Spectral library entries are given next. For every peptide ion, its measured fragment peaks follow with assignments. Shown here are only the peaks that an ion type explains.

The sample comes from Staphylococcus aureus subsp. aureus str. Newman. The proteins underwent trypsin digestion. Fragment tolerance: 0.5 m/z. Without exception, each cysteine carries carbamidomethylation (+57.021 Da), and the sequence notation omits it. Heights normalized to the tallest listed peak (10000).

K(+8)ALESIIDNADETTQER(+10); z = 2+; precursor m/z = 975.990
(432.34,558) b4-H2O+
(442.21,386) y3+
(450.29,565) b4+
(519.40,417) b5-H2O+
(537.36,424) b5+
(543.27,464) y4+
(622.46,520) a6+
(632.46,1057) b6-H2O+
(644.40,1796) y5+
(650.44,1572) b6+
(745.48,766) b7-H2O+
(763.47,2493) b7+
(773.38,3408) y6+
(860.50,1024) b8-H2O+
(878.56,5459) b8+
(888.39,2485) y7+
(941.50,828) y8-H2O+
(959.46,3572) y8+
(1055.43,435) y9-H2O+
(1056.52,658) y9-NH3+
(1057.57,483) y9-NH3+ isotope
(1063.73,633) b10+
(1073.49,9463) y9+
(1074.47,2106) y9+ isotope
(1160.65,696) b11-H2O+
(1171.56,720) y10-NH3+
(1178.73,2861) b11+
(1179.74,478) b11+ isotope
(1188.54,8691) y10+
(1189.58,1288) y10+ isotope
(1284.69,374) y11-NH3+
(1301.63,10000) y11+
(1302.64,1288) y11+ isotope
(1307.69,829) b12+
(1408.82,418) b13+
(1414.75,1985) y12+
(1415.65,393) y12+ isotope
(1501.72,4546) y13+
(1502.73,545) y13+ isotope
(1612.86,423) y14-H2O+
(1630.59,1189) y14+
(1743.83,667) y15+
(1814.97,493) y16+
Reliability: secure, 99%

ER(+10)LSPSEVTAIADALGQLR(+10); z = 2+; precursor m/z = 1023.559
(596.44,279) y5+
(649.48,395) y6-H2O+
(667.42,10000) y6+
(668.52,850) y6+ isotope
(781.42,488) a7+
(782.52,537) y7+
(791.50,502) b7-H2O+
(809.48,1223) b7+
(853.49,993) y8+
(908.63,487) b8+
(959.22,4934) y18++
(1014.44,3000) precursor-H2O++
(1080.56,499) b10+
(1081.71,260) b10+ isotope
(1138.79,976) y11+
(1139.76,269) y11+ isotope
(1193.77,498) b11+
(1194.62,324) b11+ isotope
(1237.85,1809) y12+
(1238.84,435) y12+ isotope
(1264.78,390) b12+
(1349.81,284) y13-NH3+
(1361.77,2927) b13-H2O+
(1362.88,971) b13-H2O+ isotope
(1379.76,7871) b13+
(1380.84,2488) b13+ isotope
(1453.74,345) y14+
(1550.90,798) y15+
(1551.90,527) y15+ isotope
(1751.07,737) y17+
(1752.06,364) y17+ isotope
(1861.96,654) b18+
Reliability: secure, 99%

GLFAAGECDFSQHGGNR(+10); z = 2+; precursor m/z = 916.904
(318.26,1183) b3+
(413.22,4431) y4+
(432.31,1846) a5+
(514.39,1293) y9++
(550.36,5376) y5+
(628.46,2020) b7-H2O+
(678.52,3330) y6+
(687.45,5435) y12++
(722.79,6328) y13++
(758.28,9058) y14++
(765.50,5566) y7+
(823.09,2073) y15-H2O++
(824.97,3062) b16++
(831.86,7422) y15++
(907.95,2649) precursor-H2O++
(1027.55,3428) y9+
(1028.71,1180) y9+ isotope
(1187.61,10000) y10+
(1188.66,1892) y10+ isotope
(1283.72,1255) b12+
(1316.48,2074) y11+
(1355.66,1140) y12-H2O+
(1356.75,1110) y12-H2O+ isotope
(1373.65,8735) y12+
(1374.61,2688) y12+ isotope
(1420.68,4380) b13+
(1421.82,1327) b13+ isotope
(1444.63,5498) y13+
(1515.69,1470) y14+
(1648.72,1333) b16+
Reliability: secure, 99%

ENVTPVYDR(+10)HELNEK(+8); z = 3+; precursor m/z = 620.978
(325.22,371) b3-H2O+
(426.25,1444) b4-H2O+
(427.42,122) b4-H2O+ isotope
(472.40,233) y7++
(473.46,289) y11+++
(507.04,518) y12+++
(511.49,405) y4+
(540.10,259) y13+++
(611.48,1170) y9++ or b10++
(700.42,274) y11-H2O++
(709.44,10000) y11++
(760.04,2524) y12++
(809.42,983) y13++
Reliability: secure, 99%

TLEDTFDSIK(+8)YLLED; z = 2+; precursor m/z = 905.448
(358.27,654) y3-H2O+
(376.22,2898) y3+
(560.36,1390) b5+
(652.33,1989) y5+
(707.48,1425) b6+
(718.08,6743) b12++
(788.50,8047) y6+
(789.49,3162) y6+ isotope
(839.23,9937) b14++
(988.59,2800) y8+
(989.55,1231) y8+ isotope
(1004.54,3401) b9-H2O+
(1005.52,2463) b9-H2O+ isotope
(1022.43,4229) b9+
(1023.56,1444) b9+ isotope
(1085.67,710) y9-H2O+
(1103.62,3914) y9+
(1104.71,950) y9+ isotope
(1158.76,1742) b10+
(1250.82,1281) y10+
(1321.80,2603) b11+
(1322.76,1608) b11+ isotope
(1416.82,1321) b12-H2O+
(1434.73,7251) b12+
(1435.78,7124) b12+ isotope
(1547.91,10000) b13+
(1548.93,7544) b13+ isotope
Reliability: secure, 99%